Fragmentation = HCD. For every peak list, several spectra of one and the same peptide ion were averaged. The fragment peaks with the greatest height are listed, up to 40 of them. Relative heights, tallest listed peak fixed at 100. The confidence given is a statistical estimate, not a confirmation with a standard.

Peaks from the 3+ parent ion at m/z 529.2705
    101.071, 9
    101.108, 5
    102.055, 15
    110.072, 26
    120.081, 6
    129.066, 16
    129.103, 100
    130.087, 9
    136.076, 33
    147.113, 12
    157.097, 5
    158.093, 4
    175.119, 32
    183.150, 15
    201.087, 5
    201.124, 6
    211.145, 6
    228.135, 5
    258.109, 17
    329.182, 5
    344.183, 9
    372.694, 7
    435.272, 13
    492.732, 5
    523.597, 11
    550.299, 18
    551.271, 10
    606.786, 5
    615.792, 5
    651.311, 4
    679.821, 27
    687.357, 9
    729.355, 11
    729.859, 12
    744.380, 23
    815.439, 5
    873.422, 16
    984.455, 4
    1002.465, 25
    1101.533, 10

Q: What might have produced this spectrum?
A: KVGAEVEEGHDFIR
Match probability: 99%

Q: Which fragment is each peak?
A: {"129.10": "internal VG-28", "175.12": "y(1)", "679.82": "y(12)^2", "110.07": "imm. H", "1002.47": "y(8)", "744.38": "y(6)", "550.30": "y(4)", "258.11": "internal GAE", "873.42": "y(7)", "129.07": "internal GA", "102.06": "imm. E", "435.27": "y(3)", "729.86": "y(13)^2 13C", "523.60": "prec-17^3", "729.36": "y(13)^2", "1101.53": "y(9)", "551.27": "y(9)^2", "687.36": "y(5)", "101.07": "internal GA-28", "344.18": "y(5)^2", "372.69": "y(6)^2", "211.15": "b(2)-17", "120.08": "imm. F", "606.79": "y(10)-18^2", "201.09": "internal AE", "157.10": "internal VG", "228.14": "internal VGA", "615.79": "y(10)^2", "101.11": "a(1)", "492.73": "y(8)-18^2", "158.09": "y(1)-17", "651.31": "y(11)^2", "984.46": "y(8)-18"}

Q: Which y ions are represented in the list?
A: y1, y3, y4, y5, y6, y7, y8, y9, y10, y11, y12 and y13.

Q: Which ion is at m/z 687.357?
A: m/z 687.357 is assigned as y(5), that is, the last 5 residues (HDFIR), charge 1+.